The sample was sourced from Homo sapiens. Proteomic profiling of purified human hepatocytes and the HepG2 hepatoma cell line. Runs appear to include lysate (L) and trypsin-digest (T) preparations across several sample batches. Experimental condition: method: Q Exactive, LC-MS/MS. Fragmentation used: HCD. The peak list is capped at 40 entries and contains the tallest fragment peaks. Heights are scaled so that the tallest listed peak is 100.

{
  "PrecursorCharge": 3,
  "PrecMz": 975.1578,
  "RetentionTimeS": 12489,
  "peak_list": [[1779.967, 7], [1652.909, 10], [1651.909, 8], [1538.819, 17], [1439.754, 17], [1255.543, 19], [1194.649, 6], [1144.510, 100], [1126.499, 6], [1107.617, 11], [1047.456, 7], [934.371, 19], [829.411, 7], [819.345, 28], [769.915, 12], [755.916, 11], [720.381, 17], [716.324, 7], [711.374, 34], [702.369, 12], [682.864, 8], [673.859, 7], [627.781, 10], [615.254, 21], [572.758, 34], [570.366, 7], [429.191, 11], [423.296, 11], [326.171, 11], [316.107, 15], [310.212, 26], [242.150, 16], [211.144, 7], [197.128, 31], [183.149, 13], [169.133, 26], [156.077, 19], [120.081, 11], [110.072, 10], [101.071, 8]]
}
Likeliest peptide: PVLLFLTHGESSTGVLQPLDGFGELC(cam)H (confidence 99%)
Modified residues: carbamidomethylation on C26
Chemical formula: C132H203N33O40S
Error: -2.4 ppm
Backbone bonds with an ion: 17 of 26
From protein: Alanine--glyoxylate aminotransferase (AGXT, P21549)
Location: 148-174
Protein's organism: Homo sapiens
Neutral mass: 2922.452 Da
Order taken from the database: P1-V2, L6-E10, S12-G14, G21-F22, G23-E24
Marked peaks:
101.071: imm(Q)
110.072: imm(H)
120.081: imm(F)
156.077: y1+
169.133: a2+
183.149: internal PL-CO
197.128: b2+
211.144: internal PL
242.150: internal LQ
310.212: b3+
316.107: y2+
326.171: internal PLD
423.296: b4+
429.191: y3+
570.366: b5+
572.758: y10++
615.254: y5+
627.781: y11-H2O++
682.864: b13-H2O++
711.374: b14-H2O++
720.381: b14++
769.915: b15++
819.345: y7+
934.371: y8+
1047.456: y9+
1107.617: b10+
1126.499: y10-H2O+
1144.510: y10+
1194.649: b11+
1255.543: y11-NH3+
1439.754: b14+
1538.819: b15+
1651.909: b16+
1652.909: b16+ M+1
1779.967: b17+